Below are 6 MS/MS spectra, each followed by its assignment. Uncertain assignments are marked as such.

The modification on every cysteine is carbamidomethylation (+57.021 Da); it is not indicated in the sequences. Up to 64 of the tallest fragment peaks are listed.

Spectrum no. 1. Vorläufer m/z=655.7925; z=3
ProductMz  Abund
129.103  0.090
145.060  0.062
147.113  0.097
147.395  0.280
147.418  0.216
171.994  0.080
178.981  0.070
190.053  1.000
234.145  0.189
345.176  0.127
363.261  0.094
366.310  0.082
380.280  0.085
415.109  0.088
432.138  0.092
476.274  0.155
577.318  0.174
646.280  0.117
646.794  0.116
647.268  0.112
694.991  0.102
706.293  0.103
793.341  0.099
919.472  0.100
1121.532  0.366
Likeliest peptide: none found
Observed mass: 1964.356 Da

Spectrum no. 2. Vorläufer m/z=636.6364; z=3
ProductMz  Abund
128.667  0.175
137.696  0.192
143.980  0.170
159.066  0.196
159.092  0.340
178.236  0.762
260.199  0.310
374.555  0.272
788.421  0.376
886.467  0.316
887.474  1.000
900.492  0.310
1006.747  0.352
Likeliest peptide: TSKNNTCMGDSGGPIQIK [20%]; else EM(+15.99)SPLWEMVQEGVDIK via the M+1 peak [20%]
Another sequence also explains some of the peaks.
Observed mass: 1906.887 Da
Peak annotations (best match): 159.092 b3++; 260.199 y2

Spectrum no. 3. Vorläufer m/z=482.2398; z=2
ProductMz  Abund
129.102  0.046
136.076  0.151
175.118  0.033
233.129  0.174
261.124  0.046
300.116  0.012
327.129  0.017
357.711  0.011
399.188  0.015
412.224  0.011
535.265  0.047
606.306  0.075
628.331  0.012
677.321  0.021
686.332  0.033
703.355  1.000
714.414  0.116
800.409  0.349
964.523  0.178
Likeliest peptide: YPPATMQR [95%]
Modified residues: none
Precursor mass error: +0.7 ppm
Observed mass: 962.465 Da
Peak annotations: 136.076 immonium Y; 175.118 y1; 233.129 a2; 261.124 b2; 535.265 y4; 606.306 y5; 686.332 y6-NH3; 703.355 y6; 800.409 y7

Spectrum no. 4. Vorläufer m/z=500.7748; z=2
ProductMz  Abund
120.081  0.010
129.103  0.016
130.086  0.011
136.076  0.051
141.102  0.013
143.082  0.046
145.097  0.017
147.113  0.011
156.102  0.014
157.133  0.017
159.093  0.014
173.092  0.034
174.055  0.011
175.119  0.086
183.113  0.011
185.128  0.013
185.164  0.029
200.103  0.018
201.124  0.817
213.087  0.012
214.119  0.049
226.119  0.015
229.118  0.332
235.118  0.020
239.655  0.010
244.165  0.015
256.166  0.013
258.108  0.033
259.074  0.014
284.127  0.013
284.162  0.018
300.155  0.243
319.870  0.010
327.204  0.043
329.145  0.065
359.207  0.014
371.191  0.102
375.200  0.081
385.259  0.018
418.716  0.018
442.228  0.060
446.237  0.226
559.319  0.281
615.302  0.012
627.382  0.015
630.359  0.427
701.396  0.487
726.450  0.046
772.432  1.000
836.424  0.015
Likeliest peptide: DIAAALAAER [98%]
Modified residues: none
Precursor mass error: +0.1 ppm
Observed mass: 999.535 Da
Peak annotations: 143.082 int AA; 157.133 int IA-CO; 175.119 y1; 185.128 int IA; 201.124 a2; 214.119 int AAA; 229.118 b2; 256.166 int IAA; 300.155 b3; 327.204 int IAAA; 371.191 b4; 375.200 y3; 442.228 b5; 446.237 y4; 559.319 y5; 630.359 y6; 701.396 y7; 772.432 y8

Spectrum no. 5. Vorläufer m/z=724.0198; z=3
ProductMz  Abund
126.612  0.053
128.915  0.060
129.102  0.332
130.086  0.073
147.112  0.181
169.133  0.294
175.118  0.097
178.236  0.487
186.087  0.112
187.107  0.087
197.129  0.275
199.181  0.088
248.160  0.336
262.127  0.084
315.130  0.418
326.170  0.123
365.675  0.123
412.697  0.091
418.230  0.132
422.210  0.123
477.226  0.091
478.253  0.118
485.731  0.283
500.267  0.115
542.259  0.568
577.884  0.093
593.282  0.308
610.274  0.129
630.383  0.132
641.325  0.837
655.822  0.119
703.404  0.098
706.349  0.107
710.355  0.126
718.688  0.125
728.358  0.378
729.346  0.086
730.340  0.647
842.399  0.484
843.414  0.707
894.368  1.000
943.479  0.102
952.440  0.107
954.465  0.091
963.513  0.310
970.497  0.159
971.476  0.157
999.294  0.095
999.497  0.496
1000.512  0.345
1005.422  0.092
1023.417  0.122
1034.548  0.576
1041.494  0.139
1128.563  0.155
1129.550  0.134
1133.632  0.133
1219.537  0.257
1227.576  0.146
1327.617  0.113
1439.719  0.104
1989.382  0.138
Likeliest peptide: no reliable match
Observed mass: 2169.038 Da

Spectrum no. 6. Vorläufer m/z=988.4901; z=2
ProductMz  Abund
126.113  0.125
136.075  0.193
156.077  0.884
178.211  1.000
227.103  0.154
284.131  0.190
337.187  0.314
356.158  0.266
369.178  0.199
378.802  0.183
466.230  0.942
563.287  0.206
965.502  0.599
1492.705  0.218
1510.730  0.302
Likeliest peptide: EPAAPTTTTGRGM(+15.99)ELTAAGK [35%]
Observed mass: 1974.966 Da
Peak annotations: 227.103 b2; 337.187 int PAAP; 369.178 b4; 466.230 b5; 1510.730 y15

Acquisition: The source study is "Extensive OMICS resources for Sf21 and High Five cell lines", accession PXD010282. The study's record names Spodoptera frugiperda and Trichoplusia ni. The proteins were cleaved with trypsin. Peaks come from MaxQuant's processed lists, in which most multiply charged fragments are given as 1+.